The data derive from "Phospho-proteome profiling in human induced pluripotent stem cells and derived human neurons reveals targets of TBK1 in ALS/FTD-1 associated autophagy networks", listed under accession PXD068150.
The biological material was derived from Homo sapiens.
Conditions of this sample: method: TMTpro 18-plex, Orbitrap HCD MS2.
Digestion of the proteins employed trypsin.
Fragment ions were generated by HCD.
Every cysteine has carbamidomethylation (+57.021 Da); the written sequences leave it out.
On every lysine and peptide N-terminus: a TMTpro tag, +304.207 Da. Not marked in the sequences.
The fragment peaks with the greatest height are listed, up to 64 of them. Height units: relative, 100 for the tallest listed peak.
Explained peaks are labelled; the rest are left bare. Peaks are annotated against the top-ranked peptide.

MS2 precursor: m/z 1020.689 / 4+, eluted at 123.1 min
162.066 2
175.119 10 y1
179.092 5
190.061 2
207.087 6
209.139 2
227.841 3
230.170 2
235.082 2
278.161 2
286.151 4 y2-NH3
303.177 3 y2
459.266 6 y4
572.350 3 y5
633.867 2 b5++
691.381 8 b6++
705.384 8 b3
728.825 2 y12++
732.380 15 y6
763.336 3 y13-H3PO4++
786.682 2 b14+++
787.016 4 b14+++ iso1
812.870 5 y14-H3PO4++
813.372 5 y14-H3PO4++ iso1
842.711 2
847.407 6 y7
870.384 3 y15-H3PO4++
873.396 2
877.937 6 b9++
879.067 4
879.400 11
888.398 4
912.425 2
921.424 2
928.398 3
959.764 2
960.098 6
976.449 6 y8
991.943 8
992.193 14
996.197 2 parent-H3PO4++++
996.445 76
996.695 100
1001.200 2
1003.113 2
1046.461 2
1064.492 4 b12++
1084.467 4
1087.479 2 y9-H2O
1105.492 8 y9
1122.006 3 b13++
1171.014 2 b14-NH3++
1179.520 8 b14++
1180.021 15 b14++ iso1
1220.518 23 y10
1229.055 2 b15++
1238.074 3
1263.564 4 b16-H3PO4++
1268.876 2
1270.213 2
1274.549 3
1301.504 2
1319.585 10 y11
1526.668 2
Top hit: REDKEDEEDEEDDDVS[Phospho]HVDEEDCLGVQR
Posterior probability: 99%
Calculated mass: 4078.7356 Da; Cleavages seen: 19 of 27; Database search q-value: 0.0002; Protein: Peroxisomal membrane protein PEX14 (PEX14, O75381); Location: 320-347; Observed mass: 4078.727 Da; Residues the ladder does not order: R1-D3, K4-E5, E7-D9, E10-D12, G25-V26